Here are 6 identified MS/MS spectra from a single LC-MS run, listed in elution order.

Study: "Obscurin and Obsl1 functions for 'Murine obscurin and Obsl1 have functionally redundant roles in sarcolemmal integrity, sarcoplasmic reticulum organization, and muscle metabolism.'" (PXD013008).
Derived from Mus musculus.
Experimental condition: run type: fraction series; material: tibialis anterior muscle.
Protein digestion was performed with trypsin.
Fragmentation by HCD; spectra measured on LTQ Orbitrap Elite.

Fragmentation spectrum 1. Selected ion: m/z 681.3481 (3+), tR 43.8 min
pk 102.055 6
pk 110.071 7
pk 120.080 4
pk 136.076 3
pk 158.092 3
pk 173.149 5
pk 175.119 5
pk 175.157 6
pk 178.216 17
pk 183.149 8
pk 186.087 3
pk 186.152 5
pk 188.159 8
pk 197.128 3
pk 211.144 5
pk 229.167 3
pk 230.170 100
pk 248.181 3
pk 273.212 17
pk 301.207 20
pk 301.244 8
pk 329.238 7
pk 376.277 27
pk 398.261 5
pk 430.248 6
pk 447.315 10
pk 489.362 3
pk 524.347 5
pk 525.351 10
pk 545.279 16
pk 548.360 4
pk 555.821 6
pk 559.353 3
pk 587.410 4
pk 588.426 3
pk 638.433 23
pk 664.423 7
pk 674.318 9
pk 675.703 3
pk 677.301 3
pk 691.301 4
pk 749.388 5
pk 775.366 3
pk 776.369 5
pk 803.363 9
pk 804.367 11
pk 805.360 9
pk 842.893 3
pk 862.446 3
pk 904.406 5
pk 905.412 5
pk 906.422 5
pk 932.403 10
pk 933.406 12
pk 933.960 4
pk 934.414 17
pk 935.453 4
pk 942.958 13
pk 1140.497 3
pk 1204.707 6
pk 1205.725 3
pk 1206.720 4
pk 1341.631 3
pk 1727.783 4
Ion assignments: y1 +K(+229.16) (376.28); y2 +A (447.32); y3 +T (548.36); y8(2+) (555.82); y11(2+) +EEE (749.39); b1 +(+229.16)-A (301.21); b2 +E (430.25); b3 +D (545.28); b4 +E (674.32); b5 +E (803.36); b6 +E (932.40); a1 (273.21); a5 (775.37); a6 (904.41); imm(E) (102.06); cleaved tag (230.17); a6 M+1 (905.41); a6 M+2 (906.42)
Candidate: (+229.16)-AEDEEEINAELTAK(+229.16) + a sodium ion in place of a proton (+21.982 Da) (site open) (high, 90%)

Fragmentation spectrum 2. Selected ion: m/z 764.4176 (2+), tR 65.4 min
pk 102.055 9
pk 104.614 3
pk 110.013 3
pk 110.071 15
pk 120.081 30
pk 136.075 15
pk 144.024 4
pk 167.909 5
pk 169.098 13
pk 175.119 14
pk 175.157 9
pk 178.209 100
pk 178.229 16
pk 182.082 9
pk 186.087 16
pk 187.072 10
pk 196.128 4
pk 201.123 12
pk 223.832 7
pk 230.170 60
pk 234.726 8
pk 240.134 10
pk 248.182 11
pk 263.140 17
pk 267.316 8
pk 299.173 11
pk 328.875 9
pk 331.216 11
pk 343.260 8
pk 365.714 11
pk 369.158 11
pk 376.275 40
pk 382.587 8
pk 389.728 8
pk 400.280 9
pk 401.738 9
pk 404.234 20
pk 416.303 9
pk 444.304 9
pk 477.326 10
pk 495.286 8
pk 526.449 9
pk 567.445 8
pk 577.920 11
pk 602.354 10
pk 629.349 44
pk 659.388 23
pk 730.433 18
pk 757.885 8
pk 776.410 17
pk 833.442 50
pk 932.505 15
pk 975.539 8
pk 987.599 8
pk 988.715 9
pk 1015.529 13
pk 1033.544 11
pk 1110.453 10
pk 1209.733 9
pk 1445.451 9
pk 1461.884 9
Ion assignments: y1 +Y (182.08); y4 +LVT (495.29); b2 +(+229.16)-SS (404.23); b4 +PQ (629.35); b5 +F (776.41); b6 +G (833.44); b7 +V (932.51); b8 +T (1033.54); b8-18 (1015.53); imm(F) (120.08); imm(Y) (136.08); cleaved tag (230.17)
Candidate: (+229.16)-SSPQFGVTLVTY (very high, 99%)

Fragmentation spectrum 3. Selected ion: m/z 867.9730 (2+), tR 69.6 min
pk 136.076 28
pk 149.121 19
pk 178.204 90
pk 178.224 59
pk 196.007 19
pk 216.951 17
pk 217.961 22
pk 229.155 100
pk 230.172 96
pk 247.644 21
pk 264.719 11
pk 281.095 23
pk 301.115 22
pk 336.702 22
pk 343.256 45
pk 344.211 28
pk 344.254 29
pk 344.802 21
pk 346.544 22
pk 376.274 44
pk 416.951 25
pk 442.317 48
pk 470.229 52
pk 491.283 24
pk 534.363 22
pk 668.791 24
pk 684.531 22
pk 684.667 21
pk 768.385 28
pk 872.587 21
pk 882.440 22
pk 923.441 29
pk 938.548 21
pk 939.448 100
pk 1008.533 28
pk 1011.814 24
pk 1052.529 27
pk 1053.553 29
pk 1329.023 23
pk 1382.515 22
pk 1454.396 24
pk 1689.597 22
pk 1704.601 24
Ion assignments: y2 +PL (229.16); b1 +(+229.16)-N (344.21); b2 +F (491.28); b5 +YGG (768.39); b6 +N (882.44); b7 +G (939.45); b8 +I (1052.53); imm(Y) (136.08)
Candidate: (+229.16)-NFYGGNGIVGAQVPL (very high, 99%)

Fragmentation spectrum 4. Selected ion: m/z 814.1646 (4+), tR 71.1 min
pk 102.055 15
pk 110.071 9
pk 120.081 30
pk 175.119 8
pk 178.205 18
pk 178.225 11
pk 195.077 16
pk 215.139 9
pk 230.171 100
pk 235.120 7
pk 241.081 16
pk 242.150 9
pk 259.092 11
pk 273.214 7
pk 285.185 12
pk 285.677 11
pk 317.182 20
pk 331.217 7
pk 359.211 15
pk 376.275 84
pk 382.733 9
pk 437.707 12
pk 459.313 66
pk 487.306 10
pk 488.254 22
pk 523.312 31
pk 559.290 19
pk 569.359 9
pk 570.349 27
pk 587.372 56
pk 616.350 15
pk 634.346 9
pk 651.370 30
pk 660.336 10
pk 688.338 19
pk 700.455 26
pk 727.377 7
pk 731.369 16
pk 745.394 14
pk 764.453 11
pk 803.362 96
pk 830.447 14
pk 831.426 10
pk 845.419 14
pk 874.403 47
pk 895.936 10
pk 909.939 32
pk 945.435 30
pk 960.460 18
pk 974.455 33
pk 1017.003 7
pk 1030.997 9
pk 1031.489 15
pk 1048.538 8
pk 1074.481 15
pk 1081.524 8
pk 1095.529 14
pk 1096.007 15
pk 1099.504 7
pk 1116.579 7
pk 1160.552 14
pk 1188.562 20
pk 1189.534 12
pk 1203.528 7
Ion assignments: y1 +K(+229.16) (376.28); y2 +M(+15.99) (523.31); y3 +Q (651.37); y4 +L (764.45); y4(2+) (382.73); b1 +(+229.16)-E (359.21); b2 +E (488.25); b3 +A (559.29); b4 +E (688.34); b5 +D (803.36); b6 +A (874.40); b7 +A (945.44); b8 +E (1074.48); b9 +E (1203.53); b11(2+) +EK(+229.16) (845.42); b12(2+) +E (909.94); b13(2+) +E (974.46); b14(2+) +L (1031.00); b15(2+) +E (1095.53); b17(2+) +EG (1188.56); y2-64 (459.31); y3-64 (587.37); y3-17 (634.35); y4-64 (700.46); a1 (331.22); int EE-18 (241.08); int LQ (242.15); int EE (259.09); int EK(+229.16) (487.31); int EEK(+229.16) (616.35); int EEEK(+229.16) (745.39); imm(E) (102.06); cleaved tag (230.17); b14(2+) M+1 (1031.49)
Candidate: (+229.16)-EEAEDAAEEEK(+229.16)EELEEGLLQM(+15.99)K(+229.16) isolated at M+1 (very high, 99%)

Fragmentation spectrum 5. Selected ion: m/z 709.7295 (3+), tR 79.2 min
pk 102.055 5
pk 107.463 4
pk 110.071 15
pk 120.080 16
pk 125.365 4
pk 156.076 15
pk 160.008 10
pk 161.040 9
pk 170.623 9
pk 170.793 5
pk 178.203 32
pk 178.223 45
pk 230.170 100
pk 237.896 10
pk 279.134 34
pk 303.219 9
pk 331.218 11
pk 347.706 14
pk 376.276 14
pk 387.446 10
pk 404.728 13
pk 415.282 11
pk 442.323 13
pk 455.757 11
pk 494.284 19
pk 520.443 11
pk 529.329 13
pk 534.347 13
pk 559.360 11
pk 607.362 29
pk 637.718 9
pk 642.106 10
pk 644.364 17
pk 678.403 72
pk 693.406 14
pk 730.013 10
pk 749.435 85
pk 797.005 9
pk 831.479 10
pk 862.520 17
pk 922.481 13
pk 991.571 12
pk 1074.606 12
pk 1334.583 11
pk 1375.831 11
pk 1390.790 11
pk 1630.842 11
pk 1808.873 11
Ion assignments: y2 +PY (279.13); y4 +GK(+229.16) (693.41); y6 +DN (922.48); b1 +(+229.16)-T (331.22); b2 +Y (494.28); b3 +L (607.36); b4 +A (678.40); b5 +A (749.44); b6 +L (862.52); b7 +E (991.57); b8-18 (1074.61); a1 (303.22); int NGK(+229.16) (529.33); imm(E) (102.06); cleaved tag (230.17)
Candidate: (+229.16)-TYLAALETLDNGK(+229.16)PY (very high, 99%)

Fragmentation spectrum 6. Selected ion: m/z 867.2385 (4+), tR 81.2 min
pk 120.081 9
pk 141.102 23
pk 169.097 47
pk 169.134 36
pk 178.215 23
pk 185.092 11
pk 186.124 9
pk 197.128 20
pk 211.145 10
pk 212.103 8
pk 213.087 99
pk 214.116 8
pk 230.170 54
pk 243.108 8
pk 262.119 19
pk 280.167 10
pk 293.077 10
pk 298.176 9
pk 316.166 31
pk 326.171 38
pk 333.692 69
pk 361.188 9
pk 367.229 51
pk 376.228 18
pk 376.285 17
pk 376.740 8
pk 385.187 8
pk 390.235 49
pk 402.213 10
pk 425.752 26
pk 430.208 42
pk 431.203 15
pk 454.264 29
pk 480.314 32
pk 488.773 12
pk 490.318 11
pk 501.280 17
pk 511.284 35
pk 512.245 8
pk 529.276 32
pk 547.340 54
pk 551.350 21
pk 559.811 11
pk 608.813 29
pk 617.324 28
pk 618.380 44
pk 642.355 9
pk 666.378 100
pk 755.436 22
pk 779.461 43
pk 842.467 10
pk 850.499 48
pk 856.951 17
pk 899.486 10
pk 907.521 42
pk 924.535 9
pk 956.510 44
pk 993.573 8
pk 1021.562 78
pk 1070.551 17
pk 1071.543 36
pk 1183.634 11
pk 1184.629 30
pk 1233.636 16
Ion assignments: y2 +NK(+229.16) (490.32); y3 +G (547.34); y4 +A (618.38); y5 +H (755.44); y6 +S (842.47); y7 +G (899.49); y8 +G (956.51); y9 +N (1070.55); y10 +I (1183.63); b1 +(+229.16)-H (367.23); b2 +I (480.31); b3 +A (551.35); b4 +D (666.38); b4(2+) (333.69); b5 +L (779.46); b5(2+) (390.24); b6 +A (850.50); b6(2+) (425.75); b7 +G (907.52); b7(2+) (454.26); b8 +N (1021.56); b8(2+) (511.28); b9(2+) +P (559.81); b10 +D (1233.64); b10(2+) (617.32); b10-17(2+) (608.81); a8 (993.57); int PA-28 (141.10); int PA (169.10); int PV-28 (169.13); int PD-28 (185.09); int PV (197.13); int LP (211.15); int NP (212.10); int PD (213.09); int AGN (243.11); int FN (262.12); int PAF (316.17); int PDL (326.17); int FNV (361.19); int PAFN (430.21); int PAFNV (529.28); imm(F) (120.08); cleaved tag (230.17)
Candidate: (+229.16)-HIADLAGNPDLVLPVPAFNVINGGSHAGNK(+229.16) (high, 90%)